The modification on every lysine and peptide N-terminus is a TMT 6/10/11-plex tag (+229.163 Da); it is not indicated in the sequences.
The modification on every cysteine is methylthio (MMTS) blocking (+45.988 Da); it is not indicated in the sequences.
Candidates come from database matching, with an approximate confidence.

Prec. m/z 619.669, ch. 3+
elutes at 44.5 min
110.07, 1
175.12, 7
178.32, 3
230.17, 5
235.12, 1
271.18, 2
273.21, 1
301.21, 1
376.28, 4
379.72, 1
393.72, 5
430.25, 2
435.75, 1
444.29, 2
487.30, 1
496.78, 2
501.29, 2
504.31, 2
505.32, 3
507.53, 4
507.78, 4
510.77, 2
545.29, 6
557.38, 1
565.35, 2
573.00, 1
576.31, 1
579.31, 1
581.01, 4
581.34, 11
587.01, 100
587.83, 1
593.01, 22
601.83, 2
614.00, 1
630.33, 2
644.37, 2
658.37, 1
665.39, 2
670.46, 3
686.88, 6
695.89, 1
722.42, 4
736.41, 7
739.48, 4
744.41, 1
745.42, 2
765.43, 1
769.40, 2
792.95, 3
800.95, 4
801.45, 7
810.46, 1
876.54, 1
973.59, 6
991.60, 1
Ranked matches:
#1 AEAERPHS[Phospho]LIGVIR: 99%
Calculated mass: 1855.9872 Da
Matched intensity: 67%
Cleavages seen: 10 of 13
Protein match: Endosomal transmembrane epsin interactor 1 (Entrep1, Q4FZH1)
Neutral mass: 1855.985 Da
Peaks accounted for: 587.01 -> parent-H3PO4^3, 736.41 -> b12-H3PO4^2, 175.12 -> y1, 686.88 -> b11-H3PO4^2, 973.59 -> y9-H3PO4, 545.29 -> b8-H3PO4^2, 393.72 -> b5^2, 230.17 -> cleaved tag, 739.48 -> y7-H3PO4, 670.46 -> y6, 792.95 -> b13-H3PO4^2, 510.77 -> b7^2, 630.33 -> b4, 430.25 -> b2, 444.29 -> y4, 601.83 -> b9-H3PO4^2, 665.39 -> y12-H3PO4^2, 271.18 -> y2-NH3, 769.40 -> b5-NH3, 501.29 -> b3, 565.35 -> y10-H3PO4^2, 557.38 -> y5, 487.30 -> y9-H3PO4^2, 235.12 -> internal-PH, 614.00 -> parent-NH3^3, 658.37 -> b10-H3PO4^2, 301.21 -> b1, 110.07 -> H immonium, 273.21 -> a1, 876.54 -> y8-H3PO4

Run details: Organism: Mus musculus. The protein sample was treated with trypsin for digestion. The mass spectrometer used for acquisition was Orbitrap Fusion Lumos.